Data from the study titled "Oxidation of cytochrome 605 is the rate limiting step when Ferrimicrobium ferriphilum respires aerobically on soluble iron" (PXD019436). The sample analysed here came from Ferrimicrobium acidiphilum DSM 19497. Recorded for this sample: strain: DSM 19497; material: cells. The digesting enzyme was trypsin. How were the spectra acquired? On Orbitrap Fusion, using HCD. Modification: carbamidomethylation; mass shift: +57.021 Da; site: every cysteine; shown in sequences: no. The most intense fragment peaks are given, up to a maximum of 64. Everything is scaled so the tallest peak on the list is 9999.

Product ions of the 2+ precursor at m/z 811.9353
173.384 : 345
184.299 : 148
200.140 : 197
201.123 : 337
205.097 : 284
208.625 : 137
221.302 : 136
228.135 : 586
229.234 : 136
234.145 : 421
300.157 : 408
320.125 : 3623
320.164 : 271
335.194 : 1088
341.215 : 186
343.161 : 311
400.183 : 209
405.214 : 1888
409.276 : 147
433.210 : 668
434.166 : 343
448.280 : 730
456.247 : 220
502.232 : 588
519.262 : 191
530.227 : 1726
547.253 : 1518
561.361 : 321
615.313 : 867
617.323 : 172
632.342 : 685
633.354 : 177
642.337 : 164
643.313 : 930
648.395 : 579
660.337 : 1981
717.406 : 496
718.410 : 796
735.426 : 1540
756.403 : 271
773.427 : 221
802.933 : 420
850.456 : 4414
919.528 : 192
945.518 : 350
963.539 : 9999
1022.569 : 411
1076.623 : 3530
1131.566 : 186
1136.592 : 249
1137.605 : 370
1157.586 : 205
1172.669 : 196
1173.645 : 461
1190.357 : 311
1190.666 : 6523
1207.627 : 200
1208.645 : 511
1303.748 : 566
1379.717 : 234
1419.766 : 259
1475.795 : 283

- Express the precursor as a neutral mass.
  1621.856 Da [(m/z − 1.00728) × 2].

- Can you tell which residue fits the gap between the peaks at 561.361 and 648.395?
  Observed 87.034, residue mass 87.032, matched to serine (S).

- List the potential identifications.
  - FGDINILDSSLLTSK 99%

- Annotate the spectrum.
  234.15  y2
335.19  y3
448.28  y4
561.36  y5
648.40  y6
735.43  y7
850.46  y8
963.54  y9
1076.62  y10
1190.67  y11
1303.75  y12
1475.80  y14
205.10  b2
320.13  b3
433.21  b4
547.25  b5
660.34  b6
773.43  b7
1173.65  y11-NH3
530.23  b5-NH3
643.31  b6-NH3
1157.59  b11-H2O
405.21  a4
632.34  a6
802.93  precursor-H2O^2
200.14  internal IN-CO
201.12  internal SL
228.14  internal IN
343.16  internal DIN
400.18  internal GDIN
456.25  internal DINI

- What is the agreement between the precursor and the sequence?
  theoretical_mz=811.9354; error=-0.2 ppm.

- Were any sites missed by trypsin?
  None present.

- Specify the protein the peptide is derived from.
  Uncharacterized protein (FEAC_18960, A0A0D8FVY4), residues 527 to 541.

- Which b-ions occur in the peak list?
  b2, b3, b4, b5, b6 and b7.